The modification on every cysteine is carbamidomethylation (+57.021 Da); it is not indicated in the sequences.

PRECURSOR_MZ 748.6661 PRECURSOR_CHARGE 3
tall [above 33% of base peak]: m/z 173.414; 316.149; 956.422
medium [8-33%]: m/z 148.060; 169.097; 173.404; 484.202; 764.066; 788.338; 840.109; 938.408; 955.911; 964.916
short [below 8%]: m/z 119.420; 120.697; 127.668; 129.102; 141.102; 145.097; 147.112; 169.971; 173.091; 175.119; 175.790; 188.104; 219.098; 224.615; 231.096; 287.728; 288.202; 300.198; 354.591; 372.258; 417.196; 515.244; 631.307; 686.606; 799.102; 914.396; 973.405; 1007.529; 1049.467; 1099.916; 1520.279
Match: EGKEAGSEPAPEQESTEATPAE - fairly high
PTMs: none; Chemical formula: C91H142N24O42; Calculated mass: 2242.9713 Da; Precursor mass error: +2.3 ppm; Matched intensity: 52%; Bonds covered: 7 of 21; Taxon: Homo sapiens
Peak annotations: y1+ (148.060) | y2+ (219.098) | y3+ (316.149) | y4+ (417.196) | b5+ (515.244) | b8+ (788.338) | b10+ (956.422) | b18++ (914.396) | b19++ (964.916) | b10-H2O+ (938.408) | b19-H2O++ (955.911) | PA-CO internal (141.102) | AT-CO internal (145.097) | PA internal (169.097) | AT internal (173.091) | TE internal (231.096) | PEQE internal (484.202)

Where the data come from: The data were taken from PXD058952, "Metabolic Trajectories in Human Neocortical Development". This sample is of Homo sapiens origin. The proteins underwent trypsin digestion. Peptides were fragmented with HCD and the spectra were recorded on Orbitrap Fusion.